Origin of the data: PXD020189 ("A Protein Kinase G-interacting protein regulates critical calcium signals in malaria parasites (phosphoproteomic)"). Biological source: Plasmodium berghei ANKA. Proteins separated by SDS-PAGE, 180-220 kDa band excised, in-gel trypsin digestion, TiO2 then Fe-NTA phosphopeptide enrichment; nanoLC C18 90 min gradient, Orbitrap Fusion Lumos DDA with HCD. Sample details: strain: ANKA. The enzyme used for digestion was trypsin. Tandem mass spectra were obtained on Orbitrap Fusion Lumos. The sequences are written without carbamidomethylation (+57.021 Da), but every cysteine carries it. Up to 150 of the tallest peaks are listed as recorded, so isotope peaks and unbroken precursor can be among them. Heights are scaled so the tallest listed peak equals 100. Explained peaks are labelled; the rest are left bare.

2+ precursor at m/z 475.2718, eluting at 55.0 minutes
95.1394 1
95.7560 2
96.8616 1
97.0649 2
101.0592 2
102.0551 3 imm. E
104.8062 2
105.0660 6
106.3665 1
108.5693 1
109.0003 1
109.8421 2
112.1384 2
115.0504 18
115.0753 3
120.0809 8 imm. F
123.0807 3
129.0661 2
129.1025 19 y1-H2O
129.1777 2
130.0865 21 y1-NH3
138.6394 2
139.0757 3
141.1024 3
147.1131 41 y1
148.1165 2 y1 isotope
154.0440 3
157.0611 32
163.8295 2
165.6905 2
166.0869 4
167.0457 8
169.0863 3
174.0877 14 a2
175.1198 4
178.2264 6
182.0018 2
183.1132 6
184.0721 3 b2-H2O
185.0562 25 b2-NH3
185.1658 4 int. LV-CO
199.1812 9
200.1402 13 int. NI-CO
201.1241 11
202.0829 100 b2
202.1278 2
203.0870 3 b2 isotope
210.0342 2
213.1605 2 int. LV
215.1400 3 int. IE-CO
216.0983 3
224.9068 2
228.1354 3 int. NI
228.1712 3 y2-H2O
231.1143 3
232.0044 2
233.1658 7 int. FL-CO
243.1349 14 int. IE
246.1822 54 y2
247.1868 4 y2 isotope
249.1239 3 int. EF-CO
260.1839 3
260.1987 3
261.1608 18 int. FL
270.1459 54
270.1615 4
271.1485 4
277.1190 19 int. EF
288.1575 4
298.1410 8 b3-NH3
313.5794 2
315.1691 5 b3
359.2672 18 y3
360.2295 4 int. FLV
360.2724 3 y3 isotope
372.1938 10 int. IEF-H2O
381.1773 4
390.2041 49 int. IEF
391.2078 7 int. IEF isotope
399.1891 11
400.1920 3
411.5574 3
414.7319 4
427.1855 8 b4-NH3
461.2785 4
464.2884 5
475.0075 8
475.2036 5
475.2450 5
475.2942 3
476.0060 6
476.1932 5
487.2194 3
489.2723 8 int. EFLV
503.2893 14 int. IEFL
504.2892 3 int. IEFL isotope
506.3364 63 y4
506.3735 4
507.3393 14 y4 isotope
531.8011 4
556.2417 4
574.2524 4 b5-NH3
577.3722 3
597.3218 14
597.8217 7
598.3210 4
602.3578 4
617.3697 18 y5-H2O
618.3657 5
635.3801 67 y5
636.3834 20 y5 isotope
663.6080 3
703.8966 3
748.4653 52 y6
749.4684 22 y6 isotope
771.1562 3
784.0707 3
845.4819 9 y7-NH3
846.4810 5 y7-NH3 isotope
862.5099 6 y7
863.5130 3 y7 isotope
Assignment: SNIEFLVK
ID confidence: confident, 99%
Next best: none found
Formula: C44H72N10O13 | Organism: Plasmodium berghei | Measured neutral mass: 948.529 Da